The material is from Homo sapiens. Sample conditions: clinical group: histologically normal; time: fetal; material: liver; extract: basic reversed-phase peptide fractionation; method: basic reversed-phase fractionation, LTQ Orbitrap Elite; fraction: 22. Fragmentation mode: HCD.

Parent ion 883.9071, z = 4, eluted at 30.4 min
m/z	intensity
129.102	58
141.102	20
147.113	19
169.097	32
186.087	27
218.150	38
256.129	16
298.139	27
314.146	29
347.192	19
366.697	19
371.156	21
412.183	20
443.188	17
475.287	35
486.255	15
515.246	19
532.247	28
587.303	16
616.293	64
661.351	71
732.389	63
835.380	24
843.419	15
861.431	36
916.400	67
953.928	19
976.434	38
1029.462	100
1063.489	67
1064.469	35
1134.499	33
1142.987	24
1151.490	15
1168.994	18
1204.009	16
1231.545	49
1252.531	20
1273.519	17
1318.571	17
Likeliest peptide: ANQETKEDLPAENGETKTEESPASDEAGEKEAK
Chance of being right: 0.90
PTMs: none
Molecular formula: C143H230N40O64
Calculated monoisotopic mass: 3531.5973 Da
Error: +0.6 ppm
Bonds covered: 14 of 32
Measured neutral mass: 3531.599 Da
Order not fixed by the main ion series: A1-N2, T5-D8, P10-S21, P22-A23, S24-D25, G28-E29
Interpreted peaks:
- 661.351: y6
- 916.400: b8
- 1063.489: y10
- 616.293: y12 2+
- 732.389: y7
- 129.102: y1-H2O
- 218.150: y2
- 861.431: y8
- 475.287: y4
- 169.097: int(PA)
- 314.146: b3
- 532.247: y10 2+
- 298.139: int(PAE)
- 186.087: b2
- 835.380: y24 3+
- 371.156: int(PASD)
- 141.102: int(PA-CO)
- 412.183: int(PAEN)
- 366.697: y7 2+
- 515.246: b9 2+
- 347.192: y3
- 147.113: y1
- 443.188: b4
- 256.129: int(SPA)
- 587.303: y5-NH3
- 843.419: y8-H2O
- 486.255: int(KEDL)